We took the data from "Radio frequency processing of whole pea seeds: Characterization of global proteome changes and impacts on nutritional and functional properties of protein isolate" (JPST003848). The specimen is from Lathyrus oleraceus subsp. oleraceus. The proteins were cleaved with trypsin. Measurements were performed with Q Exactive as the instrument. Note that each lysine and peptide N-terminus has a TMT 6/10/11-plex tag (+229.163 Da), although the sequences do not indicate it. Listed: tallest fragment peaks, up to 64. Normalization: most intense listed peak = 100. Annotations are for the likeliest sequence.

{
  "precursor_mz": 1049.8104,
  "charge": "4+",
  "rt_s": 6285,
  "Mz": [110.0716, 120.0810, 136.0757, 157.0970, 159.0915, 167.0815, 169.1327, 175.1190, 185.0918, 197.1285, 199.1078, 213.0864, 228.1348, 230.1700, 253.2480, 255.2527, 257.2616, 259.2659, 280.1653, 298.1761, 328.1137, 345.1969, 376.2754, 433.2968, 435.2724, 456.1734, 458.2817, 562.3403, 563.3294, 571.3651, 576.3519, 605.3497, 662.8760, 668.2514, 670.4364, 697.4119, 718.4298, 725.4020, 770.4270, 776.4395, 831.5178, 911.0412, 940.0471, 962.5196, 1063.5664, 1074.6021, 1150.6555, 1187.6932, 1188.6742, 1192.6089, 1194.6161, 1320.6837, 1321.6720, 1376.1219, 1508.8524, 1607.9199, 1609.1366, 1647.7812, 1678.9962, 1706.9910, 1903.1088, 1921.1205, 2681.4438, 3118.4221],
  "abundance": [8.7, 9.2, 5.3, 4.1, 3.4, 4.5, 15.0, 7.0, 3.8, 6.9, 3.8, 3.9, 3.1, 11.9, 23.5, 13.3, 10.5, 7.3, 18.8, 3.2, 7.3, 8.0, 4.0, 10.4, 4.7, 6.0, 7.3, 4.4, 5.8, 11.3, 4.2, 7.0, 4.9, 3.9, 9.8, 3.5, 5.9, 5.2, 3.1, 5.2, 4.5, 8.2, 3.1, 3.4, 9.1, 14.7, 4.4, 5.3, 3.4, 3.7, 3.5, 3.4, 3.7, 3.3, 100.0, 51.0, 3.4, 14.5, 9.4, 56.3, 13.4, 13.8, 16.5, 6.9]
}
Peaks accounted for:
* 120.0810 = Imm-F
* 157.0970 = internal PS-CO
* 159.0915 = Imm-W
* 167.0815 = internal PS-H2O
* 169.1327 = internal VP-CO
* 175.1190 = y1
* 185.0918 = internal PS
* 197.1285 = internal VP
* 199.1078 = internal TP
* 213.0864 = internal PD
* 228.1348 = internal VQ
* 230.1700 = cleaved tag
* 280.1653 = internal PVT-H2O
* 298.1761 = internal PVT
* 328.1137 = internal PDD
* 345.1969 = b1
* 435.2724 = y3
* 456.1734 = internal PDDQ
* 458.2817 = b2
* 563.3294 = y4
* 571.3651 = b3
* 576.3519 = b8++
* 670.4364 = b4
* 697.4119 = b10++
* 776.4395 = y6
* 962.5196 = y7
* 1063.5664 = y8
* 1192.6089 = y9
* 1508.8524 = b11
* 1607.9199 = b12
* 1647.7812 = y13
* 1678.9962 = a13
* 1706.9910 = b13
* 1903.1088 = b15-H2O
* 1921.1205 = b15
Interpretation: DLLVPLRDLEDVVITPSPVTFPDDQETWNVQLFR (prob. 99%)
Monoisotopic mass: 4195.2044 Da; Precursor error: +1.9 ppm; Cleavages seen: 18 of 33; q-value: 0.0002; Protein: Phospholipase D (KIW84_058313, A0A9D4X3I6); Neutral mass: 4195.212 Da